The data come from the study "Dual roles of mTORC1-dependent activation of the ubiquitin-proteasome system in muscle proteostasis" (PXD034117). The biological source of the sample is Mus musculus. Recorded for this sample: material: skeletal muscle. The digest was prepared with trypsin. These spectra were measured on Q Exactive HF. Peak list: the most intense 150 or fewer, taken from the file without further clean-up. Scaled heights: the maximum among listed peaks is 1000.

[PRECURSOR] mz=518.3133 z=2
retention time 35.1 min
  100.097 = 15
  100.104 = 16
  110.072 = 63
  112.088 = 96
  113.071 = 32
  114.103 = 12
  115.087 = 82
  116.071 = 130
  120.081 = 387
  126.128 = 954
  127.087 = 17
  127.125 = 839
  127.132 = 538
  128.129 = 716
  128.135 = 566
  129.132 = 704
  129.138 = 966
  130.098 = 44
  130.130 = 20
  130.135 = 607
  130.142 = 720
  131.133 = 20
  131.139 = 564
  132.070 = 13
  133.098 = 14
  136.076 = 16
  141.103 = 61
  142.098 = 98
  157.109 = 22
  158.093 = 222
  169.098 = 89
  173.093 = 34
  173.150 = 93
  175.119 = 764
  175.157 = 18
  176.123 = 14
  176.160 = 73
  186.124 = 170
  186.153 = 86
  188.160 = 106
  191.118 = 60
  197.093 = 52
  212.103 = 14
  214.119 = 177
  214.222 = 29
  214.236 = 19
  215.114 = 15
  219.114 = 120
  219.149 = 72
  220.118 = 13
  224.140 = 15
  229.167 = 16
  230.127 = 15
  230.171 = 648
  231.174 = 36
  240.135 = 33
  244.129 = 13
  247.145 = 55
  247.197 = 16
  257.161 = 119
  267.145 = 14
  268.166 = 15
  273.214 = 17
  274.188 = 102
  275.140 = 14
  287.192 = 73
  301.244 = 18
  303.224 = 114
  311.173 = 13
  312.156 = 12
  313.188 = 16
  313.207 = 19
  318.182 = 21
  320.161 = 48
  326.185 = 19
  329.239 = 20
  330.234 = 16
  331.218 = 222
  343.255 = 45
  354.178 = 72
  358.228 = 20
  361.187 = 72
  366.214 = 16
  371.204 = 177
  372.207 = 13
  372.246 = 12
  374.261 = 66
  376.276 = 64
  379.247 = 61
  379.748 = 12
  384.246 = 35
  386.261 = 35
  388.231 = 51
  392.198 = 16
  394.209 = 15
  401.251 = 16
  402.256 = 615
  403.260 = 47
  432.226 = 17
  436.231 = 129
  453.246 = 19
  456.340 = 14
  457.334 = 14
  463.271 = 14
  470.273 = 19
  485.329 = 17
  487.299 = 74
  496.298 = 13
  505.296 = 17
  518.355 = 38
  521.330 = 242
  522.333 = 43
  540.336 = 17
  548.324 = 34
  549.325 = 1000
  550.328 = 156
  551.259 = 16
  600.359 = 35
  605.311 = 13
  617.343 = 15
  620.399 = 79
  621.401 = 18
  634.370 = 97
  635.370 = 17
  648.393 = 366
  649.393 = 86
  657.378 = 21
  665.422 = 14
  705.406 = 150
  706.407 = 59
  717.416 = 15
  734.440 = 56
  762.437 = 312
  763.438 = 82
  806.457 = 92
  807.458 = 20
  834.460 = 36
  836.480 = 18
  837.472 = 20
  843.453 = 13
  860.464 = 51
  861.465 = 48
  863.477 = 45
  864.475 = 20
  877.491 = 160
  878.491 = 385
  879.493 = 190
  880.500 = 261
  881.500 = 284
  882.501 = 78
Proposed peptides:
- [+229.1629]-TAFVNVR (firm)
Calculated monoisotopic mass: 1034.6076 Da
Precursor error: +4.3 ppm
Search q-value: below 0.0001
Organism: Mus musculus
Observed mass: 1034.612 Da
Order not shown by the fragments: none
Assignments: y1 175.119, y2 274.188, y3 388.231, y4 487.299, y5 634.370, y6 705.406, b1 331.218, b2 402.256, b3 549.325, b4 648.393, b5 762.437, y1-H2O 157.109, y1-NH3 158.093, y2-NH3 257.161, y3-NH3 371.204, y4-NH3 470.273, y5-NH3 617.343, b2-H2O 384.246, a1 303.224, a2 374.261, a3 521.330, a4 620.399, a5 734.440, VN-CO internal 186.124, AF-CO internal 191.118, VN internal 214.119, AF internal 219.114, FV-CO internal 219.149, FV internal 247.145, VNV internal 313.188, AFV internal 318.182, FVN internal 361.187, AFVN internal 432.226, Imm-R-NH3 112.088, Imm-F 120.081, tag ion 230.171, reporter ion 126.128, reporter ion 127.125, reporter ion 127.132, reporter ion 128.129, reporter ion 128.135, reporter ion 129.132, reporter ion 129.138, reporter ion 130.130, reporter ion 130.135, reporter ion 130.142, reporter ion 131.133, reporter ion 131.139, y1 iso1 176.123, AF internal iso1 220.118, tag ion iso1 231.174, y3-NH3 iso1 372.207, b2 iso1 403.260, a3 iso1 522.333, b3 iso1 550.328, a4 iso1 621.401, y5 iso1 635.370, b4 iso1 649.393, y6 iso1 706.407, b5 iso1 763.438